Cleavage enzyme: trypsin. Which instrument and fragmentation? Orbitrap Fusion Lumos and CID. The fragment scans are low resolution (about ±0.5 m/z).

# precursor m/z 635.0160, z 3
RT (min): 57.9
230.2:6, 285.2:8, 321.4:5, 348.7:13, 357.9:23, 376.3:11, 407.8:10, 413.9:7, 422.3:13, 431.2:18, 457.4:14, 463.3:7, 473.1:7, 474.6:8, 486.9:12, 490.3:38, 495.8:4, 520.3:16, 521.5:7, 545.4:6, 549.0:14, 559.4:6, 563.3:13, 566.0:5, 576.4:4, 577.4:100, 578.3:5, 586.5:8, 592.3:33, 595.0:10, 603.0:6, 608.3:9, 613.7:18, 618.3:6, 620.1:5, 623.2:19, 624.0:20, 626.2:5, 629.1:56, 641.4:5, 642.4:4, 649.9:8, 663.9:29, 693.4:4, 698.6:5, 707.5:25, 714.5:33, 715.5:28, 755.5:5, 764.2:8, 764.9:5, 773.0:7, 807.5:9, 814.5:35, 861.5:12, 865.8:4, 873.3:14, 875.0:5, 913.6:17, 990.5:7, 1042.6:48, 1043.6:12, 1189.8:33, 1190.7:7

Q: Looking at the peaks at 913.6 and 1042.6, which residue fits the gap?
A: The match is glutamate (E): gap 129.0, residue mass 129.0.

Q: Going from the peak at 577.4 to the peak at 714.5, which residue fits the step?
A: Between the peaks lies a gap of 137.1, matching histidine (H), for which the residue mass is 137.1.

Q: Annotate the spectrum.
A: 357.9 [y4²⁺], 376.3 [y1], 407.8 [b5²⁺], 431.2 [y5²⁺], 457.4 [b6²⁺], 486.9 [y6-H2O²⁺], 490.3 [y2], 495.8 [y6²⁺], 545.4 [y7²⁺], 559.4 [y3-H2O], 577.4 [y3], 578.3 [y3 M+1], 586.5 [b3], 595.0 [y8²⁺], 629.1 [parent-H2O³⁺], 663.9 [b9²⁺], 707.5 [b10²⁺], 714.5 [y4], 755.5 [b11-H2O²⁺], 764.2 [y11-H2O²⁺ or b11²⁺], 773.0 [y11²⁺], 814.5 [b5], 861.5 [y5], 913.6 [b6], 990.5 [y6], 1042.6 [b7], 1043.6 [b7 M+1], 1189.8 [b8], 1190.7 [b8 M+1]

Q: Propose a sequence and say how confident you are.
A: [TMT6plex]-EQVEVVEFHSNK[TMT6plex]
Conf.: high, 99%

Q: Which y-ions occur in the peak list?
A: y1, y2, y3, y4, y5, y6, y7, y8 and y11.

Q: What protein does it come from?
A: 40S small subunit processome assembly factor 1 (FSAF1, Q8NDD1), residues 126 to 137.

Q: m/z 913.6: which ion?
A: The ion observed at m/z 913.6 is b6. It represents the first 6 residues (EQVEVV), charge 1+.

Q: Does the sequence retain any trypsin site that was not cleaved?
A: No site was missed.